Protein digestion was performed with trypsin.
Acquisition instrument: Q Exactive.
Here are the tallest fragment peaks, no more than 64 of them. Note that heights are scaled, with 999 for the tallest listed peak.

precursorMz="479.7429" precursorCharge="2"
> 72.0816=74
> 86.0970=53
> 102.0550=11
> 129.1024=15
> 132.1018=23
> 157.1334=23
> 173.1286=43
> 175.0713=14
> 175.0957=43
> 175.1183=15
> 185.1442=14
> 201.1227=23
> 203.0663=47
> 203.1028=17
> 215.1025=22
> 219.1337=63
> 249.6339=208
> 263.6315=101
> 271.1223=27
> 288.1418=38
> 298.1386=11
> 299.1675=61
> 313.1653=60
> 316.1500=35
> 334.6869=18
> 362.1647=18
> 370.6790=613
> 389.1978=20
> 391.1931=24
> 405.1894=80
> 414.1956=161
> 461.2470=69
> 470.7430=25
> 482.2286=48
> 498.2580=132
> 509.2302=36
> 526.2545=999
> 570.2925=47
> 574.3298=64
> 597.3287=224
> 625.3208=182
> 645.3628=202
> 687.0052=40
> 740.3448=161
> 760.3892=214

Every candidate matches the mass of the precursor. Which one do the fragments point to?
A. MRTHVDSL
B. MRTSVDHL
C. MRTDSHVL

Select A (MRTHVDSL). A count of matched b and y ions gives 11 for A, 4 for B and 4 for C.

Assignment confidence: 98%
Peak assignments: immonium V at 72.08, immonium L/I at 86.10, y1 at 132.10, internal DS-CO at 175.07, y2-H2O at 201.12, internal DS at 203.07, internal VD at 215.10, y2 at 219.13, b4^2+ at 263.63, b2-NH3 at 271.12, b5^2+ at 313.17, y3-H2O at 316.15, b6-NH3^2+ at 362.16, b6^2+ at 370.68, b3 at 389.20, b7-H2O^2+ at 405.19, b7^2+ at 414.20, a4 at 498.26, b4-NH3 at 509.23, b4 at 526.25, y5 at 570.29, a5 at 597.33, b5 at 625.32, b6 at 740.34